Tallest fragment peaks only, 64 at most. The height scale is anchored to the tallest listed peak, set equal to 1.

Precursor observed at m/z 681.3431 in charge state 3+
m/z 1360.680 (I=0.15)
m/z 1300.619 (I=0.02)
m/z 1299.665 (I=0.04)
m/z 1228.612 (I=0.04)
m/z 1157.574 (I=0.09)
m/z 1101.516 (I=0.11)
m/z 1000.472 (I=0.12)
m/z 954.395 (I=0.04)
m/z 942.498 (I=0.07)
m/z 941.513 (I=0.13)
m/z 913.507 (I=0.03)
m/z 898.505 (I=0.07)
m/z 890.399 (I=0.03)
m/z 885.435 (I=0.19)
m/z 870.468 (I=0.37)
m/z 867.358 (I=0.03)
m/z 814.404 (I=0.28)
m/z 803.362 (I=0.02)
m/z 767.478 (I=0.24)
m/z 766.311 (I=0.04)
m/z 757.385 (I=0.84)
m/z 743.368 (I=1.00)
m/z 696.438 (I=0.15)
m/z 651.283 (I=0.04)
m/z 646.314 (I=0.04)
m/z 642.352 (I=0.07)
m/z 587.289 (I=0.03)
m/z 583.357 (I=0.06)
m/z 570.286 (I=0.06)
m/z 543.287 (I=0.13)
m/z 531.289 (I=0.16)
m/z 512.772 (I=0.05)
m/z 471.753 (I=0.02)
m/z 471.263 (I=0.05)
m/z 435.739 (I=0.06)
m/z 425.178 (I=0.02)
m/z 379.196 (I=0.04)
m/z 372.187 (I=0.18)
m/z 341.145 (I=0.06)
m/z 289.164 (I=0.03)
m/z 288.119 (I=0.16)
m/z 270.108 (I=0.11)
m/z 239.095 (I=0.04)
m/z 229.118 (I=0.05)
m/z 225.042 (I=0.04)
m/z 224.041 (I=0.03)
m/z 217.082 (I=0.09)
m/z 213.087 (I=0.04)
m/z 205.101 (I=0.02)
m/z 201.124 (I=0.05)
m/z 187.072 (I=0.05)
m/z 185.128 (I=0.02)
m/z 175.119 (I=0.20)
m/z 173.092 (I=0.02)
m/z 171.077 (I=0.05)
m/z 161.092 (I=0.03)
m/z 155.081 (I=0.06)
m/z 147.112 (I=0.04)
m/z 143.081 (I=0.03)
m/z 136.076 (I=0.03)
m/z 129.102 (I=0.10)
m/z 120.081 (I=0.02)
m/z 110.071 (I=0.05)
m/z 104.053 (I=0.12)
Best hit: RTIGDVDIATDAAPDQVER
Confidence in the match: 99%
Modified residues: none | Theoretical neutral mass: 2041.0076 Da | Error: -0.1 ppm | Matched intensity: 75% | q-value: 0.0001 | Source protein: CCA-adding enzyme (cca, P42977) | Organism: Bacillus subtilis | Stretches of unproven order: R1-D5, Q16-E18
Annotated peaks:
143.08 int AA
155.08 int AT-H2O
173.09 int AT
175.12 y1
185.13 int IA
187.07 int DA
201.12 int DI-CO
213.09 int PD
217.08 int TD
229.12 int DI
270.11 int ATD-H2O
288.12 int ATD
341.15 int PDQ
372.19 y6^2
379.20 b7^2
435.74 b8^2
471.26 b9^2
512.77 b10-H2O^2
531.29 y4
543.29 b5
570.29 b11-H2O^2
642.35 b6
646.31 y5
743.37 y6
757.39 b7
814.40 y7
870.47 b8
885.44 y8
913.51 a9
941.51 b9
1000.47 y9
1101.52 y10
1157.57 b11
1228.61 b12
1299.67 b13

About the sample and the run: Taxon: Bacillus subtilis subsp. subtilis str. 168. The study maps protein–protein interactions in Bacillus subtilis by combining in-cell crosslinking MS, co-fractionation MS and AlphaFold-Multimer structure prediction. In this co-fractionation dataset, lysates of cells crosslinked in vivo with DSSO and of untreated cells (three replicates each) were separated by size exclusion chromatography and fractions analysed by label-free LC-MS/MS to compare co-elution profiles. Experimental condition: strain: 168. Digestion enzyme: trypsin. The measurements were made on Q Exactive.